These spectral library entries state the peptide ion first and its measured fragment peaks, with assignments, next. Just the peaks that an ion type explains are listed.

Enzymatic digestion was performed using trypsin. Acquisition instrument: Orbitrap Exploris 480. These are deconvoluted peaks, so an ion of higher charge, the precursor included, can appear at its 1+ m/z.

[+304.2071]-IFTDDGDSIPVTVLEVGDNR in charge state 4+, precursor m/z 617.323
112.087=0.10 [imm(R-17)]
120.080=0.73 [imm(F)]
158.092=0.17 [y1-17]
169.133=0.30 [PV-28 internal]
173.055=0.05 [DG internal]
173.128=0.19 [SI-28 internal]
175.119=0.33 [y1]
183.113=0.10 [SI-18 internal]
197.128=0.28 [PV internal]
199.071=0.05 [TD-18 internal]
201.123=0.18 [SI internal]
203.065=0.05 [DS internal]
215.139=0.12 [LE-28 internal]
217.082=0.12 [TD internal]
231.060=0.07 [DD internal]
243.133=0.12 [LE internal]
272.135=0.19 [y2-17]
280.165=0.42 [SIP-18 internal]
289.161=0.84 [y2]
298.175=0.19 [SIP internal]
305.214=0.32 [cleaved tag]
390.303=0.20 [a1]
397.243=0.09 [SIPV internal]
418.298=1.00 [b1]
461.209=0.31 [y4]
537.370=0.11 [a2]
560.277=0.31 [y5]
565.365=0.48 [b2]
666.414=0.06 [b3]
671.307=0.06 [y6-18]
689.321=0.31 [y6]
781.435=0.07 [b4]
802.403=0.31 [y7]
896.464=0.05 [b5]
901.470=0.07 [y8]
1002.515=0.20 [y9]
1068.516=0.08 [b7]
1137.536=0.20 [b8-18]
1155.545=0.05 [b8]
1198.639=0.08 [y11]
How sure: very strong